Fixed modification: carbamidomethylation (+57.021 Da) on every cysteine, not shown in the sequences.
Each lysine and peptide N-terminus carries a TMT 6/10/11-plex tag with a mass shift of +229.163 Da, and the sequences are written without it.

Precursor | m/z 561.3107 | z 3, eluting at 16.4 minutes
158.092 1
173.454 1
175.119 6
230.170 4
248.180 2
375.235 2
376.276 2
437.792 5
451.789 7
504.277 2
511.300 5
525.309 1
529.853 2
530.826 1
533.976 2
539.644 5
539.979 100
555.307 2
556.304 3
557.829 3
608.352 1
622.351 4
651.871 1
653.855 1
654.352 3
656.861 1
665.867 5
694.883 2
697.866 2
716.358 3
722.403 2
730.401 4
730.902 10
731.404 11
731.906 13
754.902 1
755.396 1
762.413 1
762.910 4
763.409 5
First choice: SLKDM[Oxidation]EESIR (highly likely, 90%)
Mods: oxidation on M5; Calculated monoisotopic mass: 1680.9122 Da; Matched intensity: 58%; Bond coverage: 6 of 9; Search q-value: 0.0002; Protein: Glucosidase 2 subunit beta (PRKCSH, P14314); Species: Homo sapiens; Measured neutral mass: 1680.910 Da; Residues the ladder does not order: S1-D4
Peak labels:
158.092 1 y_1-NH3
173.454 1 unknown
175.119 6 y_1
230.170 4 tag ion
248.180 2 unknown
375.235 2 y_3
376.276 2 unknown
437.792 5 unknown
451.789 7 b_4²⁺
504.277 2 y_4
511.300 5 unknown
525.309 1 b_5²⁺
529.853 2 unknown
530.826 1 unknown
533.976 2 unknown
539.644 5 unknown
539.979 100 precursor-CH4SO³⁺
555.307 2 precursor-H2O³⁺
556.304 3 unknown
557.829 3 unknown
608.352 1 unknown
622.351 4 unknown
651.871 1 unknown
653.855 1 unknown
654.352 3 b_7²⁺
656.861 1 unknown
665.867 5 unknown
694.883 2 unknown
697.866 2 b_8²⁺
716.358 3 y_6-CH4SO
722.403 2 unknown
730.401 4 unknown
730.902 10 unknown
731.404 11 unknown
731.906 13 unknown
754.902 1 unknown
755.396 1 unknown
762.413 1 unknown
762.910 4 unknown
763.409 5 unknown

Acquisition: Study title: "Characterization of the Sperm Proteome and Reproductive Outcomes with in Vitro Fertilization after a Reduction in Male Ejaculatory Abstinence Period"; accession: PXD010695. The sample originates from Homo sapiens. The sample: material: sperm from semen; clinical group: normal. The sample was digested using trypsin. Fragmentation by HCD; spectra measured on Orbitrap Fusion.